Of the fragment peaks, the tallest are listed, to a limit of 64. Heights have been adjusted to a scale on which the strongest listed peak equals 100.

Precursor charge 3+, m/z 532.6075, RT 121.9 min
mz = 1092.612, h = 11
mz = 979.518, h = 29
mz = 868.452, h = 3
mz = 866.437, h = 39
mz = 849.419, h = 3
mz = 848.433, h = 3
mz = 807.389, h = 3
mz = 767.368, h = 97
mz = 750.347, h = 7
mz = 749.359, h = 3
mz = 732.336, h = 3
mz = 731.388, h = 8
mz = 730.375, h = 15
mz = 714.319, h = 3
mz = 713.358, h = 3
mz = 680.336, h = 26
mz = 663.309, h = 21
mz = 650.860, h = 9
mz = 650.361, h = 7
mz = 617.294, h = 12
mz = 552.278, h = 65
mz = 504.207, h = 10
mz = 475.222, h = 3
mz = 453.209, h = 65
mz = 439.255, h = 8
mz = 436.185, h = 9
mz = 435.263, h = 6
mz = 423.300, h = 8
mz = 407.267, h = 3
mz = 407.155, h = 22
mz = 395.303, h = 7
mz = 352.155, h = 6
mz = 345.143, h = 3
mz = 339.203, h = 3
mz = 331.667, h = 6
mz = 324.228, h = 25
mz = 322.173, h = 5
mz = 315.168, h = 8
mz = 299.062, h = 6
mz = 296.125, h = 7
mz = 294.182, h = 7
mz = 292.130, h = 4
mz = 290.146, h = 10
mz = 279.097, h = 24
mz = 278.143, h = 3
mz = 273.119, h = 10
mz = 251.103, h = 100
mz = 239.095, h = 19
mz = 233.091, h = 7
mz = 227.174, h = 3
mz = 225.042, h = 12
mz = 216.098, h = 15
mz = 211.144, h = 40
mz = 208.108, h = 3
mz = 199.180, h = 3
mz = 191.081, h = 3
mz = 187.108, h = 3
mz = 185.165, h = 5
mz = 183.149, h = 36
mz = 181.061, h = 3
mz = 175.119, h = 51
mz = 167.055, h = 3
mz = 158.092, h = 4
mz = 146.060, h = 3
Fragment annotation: y1 = 175.119, y2 = 290.146, y3 = 453.209, y4 = 552.278, y5 = 680.336, y6 = 767.368, y7 = 866.437, y8 = 979.518, y9 = 1092.612, b2 = 279.097, b3 = 407.155, b4 = 504.207, b5 = 617.294, b6 = 730.375, y1-NH3 = 158.092, y2-NH3 = 273.119, y3-NH3 = 436.185, y5-NH3 = 663.309, y5-H2O++ = 331.667, y6-H2O = 749.359, y6-NH3 = 750.347, y7-H2O = 848.433, y11-H2O++ = 650.361, a2 = 251.103, internal PL-CO = 183.149, internal VS = 187.108, internal LL-CO = 199.180, internal PL = 211.144, internal SQ = 216.098, internal LL = 227.174, internal YQ = 292.130, internal VSQ = 315.168, internal PLL = 324.228, internal QPL = 339.203, internal PLLV = 423.300, y11-H2O++ M+1 = 650.860
Candidates, best first:
1. DYQPLLVSQVYDR, probability 0.99
PTMs: none
Precursor error: +1.0 ppm
Matched intensity: 84%
Bond coverage: 11 of 12
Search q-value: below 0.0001
Observed mass: 1594.801 Da

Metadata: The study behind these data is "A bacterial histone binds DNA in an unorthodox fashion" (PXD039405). The sample: organism: Bdellovibrio bacteriovorus; material: cells; extract: whole cell extract; method: Q Exactive, HCD, 120 min gradient. The protein sample was treated with trypsin for digestion. Fragmentation was carried out by HCD.